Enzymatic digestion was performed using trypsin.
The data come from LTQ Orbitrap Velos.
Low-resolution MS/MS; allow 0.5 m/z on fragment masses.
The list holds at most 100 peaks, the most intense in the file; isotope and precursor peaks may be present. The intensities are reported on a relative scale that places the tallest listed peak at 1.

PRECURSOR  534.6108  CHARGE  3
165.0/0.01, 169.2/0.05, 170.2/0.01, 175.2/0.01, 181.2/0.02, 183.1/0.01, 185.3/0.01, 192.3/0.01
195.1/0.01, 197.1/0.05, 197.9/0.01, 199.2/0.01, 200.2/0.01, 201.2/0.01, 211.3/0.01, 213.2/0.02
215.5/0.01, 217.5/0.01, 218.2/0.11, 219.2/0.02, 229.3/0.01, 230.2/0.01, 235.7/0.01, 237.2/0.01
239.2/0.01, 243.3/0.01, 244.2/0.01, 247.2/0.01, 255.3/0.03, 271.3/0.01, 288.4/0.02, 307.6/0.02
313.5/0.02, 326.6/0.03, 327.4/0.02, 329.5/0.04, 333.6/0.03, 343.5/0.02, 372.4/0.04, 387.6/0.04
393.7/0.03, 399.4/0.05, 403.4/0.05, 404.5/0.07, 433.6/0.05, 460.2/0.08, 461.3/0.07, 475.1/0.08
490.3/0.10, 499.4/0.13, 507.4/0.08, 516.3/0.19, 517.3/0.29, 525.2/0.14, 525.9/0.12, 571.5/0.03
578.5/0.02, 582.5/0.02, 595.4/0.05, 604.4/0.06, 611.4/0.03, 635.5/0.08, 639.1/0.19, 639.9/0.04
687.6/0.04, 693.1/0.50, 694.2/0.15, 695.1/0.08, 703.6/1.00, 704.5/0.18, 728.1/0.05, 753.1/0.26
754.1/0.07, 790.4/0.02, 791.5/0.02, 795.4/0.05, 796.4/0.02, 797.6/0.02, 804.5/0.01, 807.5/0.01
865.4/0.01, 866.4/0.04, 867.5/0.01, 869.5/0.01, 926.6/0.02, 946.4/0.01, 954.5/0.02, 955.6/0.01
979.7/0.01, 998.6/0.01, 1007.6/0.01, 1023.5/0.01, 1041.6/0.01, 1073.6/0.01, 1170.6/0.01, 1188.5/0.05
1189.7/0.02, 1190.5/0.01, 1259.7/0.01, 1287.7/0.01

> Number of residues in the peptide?
Residues: 14.

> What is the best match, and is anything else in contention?
PVELRPDFSLDDAK (prob. 0.99)

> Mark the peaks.
169.2 -> a2 | 197.1 -> b2 | 218.2 -> y2 | 404.5 -> b7^2 | 582.5 -> y10^2 | 595.4 -> b5 | 635.5 -> b11^2 | 639.1 -> y11^2 | 693.1 -> b12^2 | 703.6 -> y12^2 | 753.1 -> y13^2 | 790.4 -> b7-NH3 | 795.4 -> y7 | 796.4 -> y7 iso1 | 954.5 -> b8 | 955.6 -> b8 iso1

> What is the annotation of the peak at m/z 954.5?
Assignment for m/z 954.5: b8, i.e. the first 8 residues (PVELRPDF), charge 1+.

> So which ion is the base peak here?
m/z 703.6 is due to y12^2, that is, the last 12 residues (ELRPDFSLDDAK), charge 2+.